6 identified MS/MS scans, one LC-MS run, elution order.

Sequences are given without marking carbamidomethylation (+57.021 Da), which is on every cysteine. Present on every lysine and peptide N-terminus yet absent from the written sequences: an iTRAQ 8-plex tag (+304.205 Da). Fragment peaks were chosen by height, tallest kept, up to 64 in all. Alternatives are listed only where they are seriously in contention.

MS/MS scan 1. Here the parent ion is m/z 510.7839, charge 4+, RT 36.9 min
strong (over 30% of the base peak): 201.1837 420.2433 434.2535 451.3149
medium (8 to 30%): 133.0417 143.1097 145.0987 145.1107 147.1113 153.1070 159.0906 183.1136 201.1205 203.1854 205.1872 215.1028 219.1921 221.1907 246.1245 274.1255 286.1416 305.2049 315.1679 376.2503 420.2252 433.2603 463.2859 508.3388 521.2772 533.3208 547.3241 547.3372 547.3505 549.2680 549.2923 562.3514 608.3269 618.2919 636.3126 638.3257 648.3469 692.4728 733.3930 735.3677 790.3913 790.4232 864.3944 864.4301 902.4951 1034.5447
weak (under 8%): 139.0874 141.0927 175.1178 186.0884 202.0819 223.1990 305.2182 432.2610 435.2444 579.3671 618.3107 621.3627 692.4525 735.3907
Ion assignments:
* 286.1416 = internal DVA
* 315.1679 = internal NSI
* 420.2433 = b1
* 451.3149 = y1
* 521.2772 = a2
* 549.2923 = b2
* 562.3514 = y2-17
* 579.3671 = y2
* 608.3269 = a3
* 618.3107 = b3-18
* 636.3126 = b3
* 692.4525 = y3
* 864.4301 = b5
* 1034.5447 = b7
What it could be:
1) DESLDVANSILQK: 0.90

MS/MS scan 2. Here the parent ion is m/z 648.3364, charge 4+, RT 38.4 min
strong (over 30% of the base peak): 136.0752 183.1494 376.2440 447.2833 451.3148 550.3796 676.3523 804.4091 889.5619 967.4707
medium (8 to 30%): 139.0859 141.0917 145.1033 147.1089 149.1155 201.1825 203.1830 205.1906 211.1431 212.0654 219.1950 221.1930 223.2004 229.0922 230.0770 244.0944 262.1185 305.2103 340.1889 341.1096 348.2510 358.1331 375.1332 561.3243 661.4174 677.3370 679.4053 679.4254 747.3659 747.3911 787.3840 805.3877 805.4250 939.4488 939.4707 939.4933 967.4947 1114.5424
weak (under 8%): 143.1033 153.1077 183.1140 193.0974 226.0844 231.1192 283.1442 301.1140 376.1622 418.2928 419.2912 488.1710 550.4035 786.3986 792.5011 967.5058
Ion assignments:
* 136.0752 = immonium Y
* 183.1494 = internal PI-28
* 211.1431 = internal PI
* 229.0922 = internal NN
* 230.0770 = internal ND
* 262.1185 = internal FN
* 301.1140 = internal AND
* 305.2103 = tag ion
* 348.2510 = a1
* 358.1331 = internal NNE
* 375.1332 = internal NEM
* 376.2440 = b1
* 419.2912 = a2
* 447.2833 = b2
* 451.3148 = y1
* 550.3796 = y2
* 561.3243 = b3
* 661.4174 = y3-18
* 676.3523 = b4
* 679.4254 = y3
* 747.3911 = b5
* 786.3986 = b6-18
* 787.3840 = b6-17
* 792.5011 = y4
* 804.4091 = b6
* 889.5619 = y5
* 939.4707 = a7
* 967.4707 = b7
* 1114.5424 = b8
What it could be:
1) AANDAGYFNNEMVPIEVK: 0.99

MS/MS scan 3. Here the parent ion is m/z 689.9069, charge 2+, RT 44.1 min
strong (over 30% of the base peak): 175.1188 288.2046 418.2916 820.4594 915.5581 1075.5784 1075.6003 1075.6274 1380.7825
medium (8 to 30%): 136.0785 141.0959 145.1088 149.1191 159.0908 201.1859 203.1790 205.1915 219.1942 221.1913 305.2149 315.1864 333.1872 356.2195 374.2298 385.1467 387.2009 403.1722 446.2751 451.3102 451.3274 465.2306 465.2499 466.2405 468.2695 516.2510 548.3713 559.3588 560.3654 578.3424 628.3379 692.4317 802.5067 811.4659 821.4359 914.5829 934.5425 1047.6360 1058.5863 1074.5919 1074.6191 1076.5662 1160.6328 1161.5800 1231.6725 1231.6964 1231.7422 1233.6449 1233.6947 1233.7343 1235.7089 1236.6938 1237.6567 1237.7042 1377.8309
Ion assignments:
* 175.1188 = y1
* 305.2149 = tag ion
* 333.1872 = y3
* 446.2751 = y4
* 465.2499 = b1
* 559.3588 = y5
* 578.3424 = b2
* 820.4594 = b4
* 914.5829 = y8
What it could be:
1) CLIEILASR: 0.90

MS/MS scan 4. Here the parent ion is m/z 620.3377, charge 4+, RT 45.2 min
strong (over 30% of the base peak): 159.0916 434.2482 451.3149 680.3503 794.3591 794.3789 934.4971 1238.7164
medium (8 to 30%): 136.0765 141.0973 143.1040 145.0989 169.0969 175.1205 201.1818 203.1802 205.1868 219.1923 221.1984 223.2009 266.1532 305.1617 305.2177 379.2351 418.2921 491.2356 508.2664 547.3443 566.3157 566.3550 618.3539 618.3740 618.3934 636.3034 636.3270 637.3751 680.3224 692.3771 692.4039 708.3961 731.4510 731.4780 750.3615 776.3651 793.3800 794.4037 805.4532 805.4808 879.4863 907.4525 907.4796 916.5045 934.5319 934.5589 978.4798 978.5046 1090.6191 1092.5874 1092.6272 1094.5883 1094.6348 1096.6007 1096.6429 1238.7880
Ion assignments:
* 159.0916 = immonium W
* 379.2351 = internal LAPP
* 434.2482 = b1
* 451.3149 = y1
* 566.3550 = y2
* 618.3539 = y8^2
* 636.3034 = b3
* 637.3751 = y3
* 776.3651 = b5-18
* 794.3789 = b5
* 907.4796 = b6
* 978.5046 = b7
What it could be:
1) ESDTGLAPPALWDLAADK: 0.99

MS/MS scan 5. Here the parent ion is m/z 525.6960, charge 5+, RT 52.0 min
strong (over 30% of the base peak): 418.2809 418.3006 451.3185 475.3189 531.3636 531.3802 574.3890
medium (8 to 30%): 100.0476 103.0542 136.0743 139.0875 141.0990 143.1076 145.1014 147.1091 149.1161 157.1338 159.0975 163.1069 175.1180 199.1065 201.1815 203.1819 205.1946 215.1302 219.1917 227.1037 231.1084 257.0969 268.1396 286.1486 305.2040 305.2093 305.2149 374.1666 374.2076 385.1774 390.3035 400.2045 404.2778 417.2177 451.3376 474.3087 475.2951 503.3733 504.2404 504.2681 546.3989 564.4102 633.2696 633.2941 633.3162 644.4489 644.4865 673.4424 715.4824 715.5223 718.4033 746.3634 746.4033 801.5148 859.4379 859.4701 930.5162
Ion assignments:
* 136.0743 = immonium Y
* 305.2149 = tag ion
* 390.3035 = a1
* 418.3006 = b1
* 451.3185 = y1
* 475.3189 = b2
* 546.3989 = a3
* 564.4102 = y2
* 574.3890 = b3
* 801.5148 = b5
What it could be:
1) IGVVQFSNEVFPEFYLK: 0.90

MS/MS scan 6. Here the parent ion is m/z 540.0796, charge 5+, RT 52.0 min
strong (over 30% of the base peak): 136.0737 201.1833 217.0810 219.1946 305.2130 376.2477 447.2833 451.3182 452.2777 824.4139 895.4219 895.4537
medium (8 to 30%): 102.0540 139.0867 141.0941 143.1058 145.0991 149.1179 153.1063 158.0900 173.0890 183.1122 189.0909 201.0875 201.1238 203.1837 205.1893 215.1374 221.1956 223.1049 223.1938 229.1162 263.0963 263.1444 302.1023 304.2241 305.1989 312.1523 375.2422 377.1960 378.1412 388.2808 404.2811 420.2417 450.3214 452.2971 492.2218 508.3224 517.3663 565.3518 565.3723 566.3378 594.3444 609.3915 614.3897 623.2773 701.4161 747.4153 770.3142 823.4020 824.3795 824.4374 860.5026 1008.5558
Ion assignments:
* 102.0540 = immonium E
* 136.0737 = immonium Y
* 305.2130 = tag ion
* 376.2477 = b1
* 447.2833 = b2
* 451.3182 = y1
* 594.3444 = b3
* 614.3897 = y2
* 701.4161 = y3
* 824.4139 = b5
* 895.4537 = b6
What it could be:
1) AAFDDAIAELDTLSEESYK: 0.90

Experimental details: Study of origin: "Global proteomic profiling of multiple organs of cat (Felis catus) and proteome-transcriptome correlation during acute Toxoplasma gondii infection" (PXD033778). The sample comes from Felis catus. The sample: time: 7 days post-infection. Cleaved with trypsin. Mass spectrometer: TripleTOF 5600.